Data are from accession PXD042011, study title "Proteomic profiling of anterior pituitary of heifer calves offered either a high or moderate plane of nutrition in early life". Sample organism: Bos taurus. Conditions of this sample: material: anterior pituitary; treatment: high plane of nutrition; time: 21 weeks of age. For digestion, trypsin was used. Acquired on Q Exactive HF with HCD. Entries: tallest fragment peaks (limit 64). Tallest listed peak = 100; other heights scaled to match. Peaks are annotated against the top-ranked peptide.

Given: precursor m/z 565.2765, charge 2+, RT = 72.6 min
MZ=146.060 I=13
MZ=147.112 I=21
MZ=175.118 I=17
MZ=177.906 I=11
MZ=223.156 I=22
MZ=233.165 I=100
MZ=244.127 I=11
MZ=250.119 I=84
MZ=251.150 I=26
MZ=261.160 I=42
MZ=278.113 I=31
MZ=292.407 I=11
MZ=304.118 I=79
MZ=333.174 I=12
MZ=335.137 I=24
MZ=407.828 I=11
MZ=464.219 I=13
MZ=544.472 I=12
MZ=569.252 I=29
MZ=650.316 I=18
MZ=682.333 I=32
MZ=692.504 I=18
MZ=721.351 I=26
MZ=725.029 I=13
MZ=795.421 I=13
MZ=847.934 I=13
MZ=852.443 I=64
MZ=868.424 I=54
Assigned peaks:
y(1) +R 175.118
y(4) +SC[Carbamidomethyl]F 569.252
y(5) +L 682.333
y(6) +L 795.421
y(7) +G 852.443
b(2) +NY 278.113
b(3) +G 335.137
a(2) 250.119
Peptide: NYGLLSC[Carbamidomethyl]FR, probability 99%
Modifications: carbamidomethylation on C7; Calculated mass: 1128.5386 Da; Precursor mass error: -0.1 ppm; Matched intensity: 36%; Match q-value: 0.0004; Stretches of unproven order: N1-Y2, S6-F8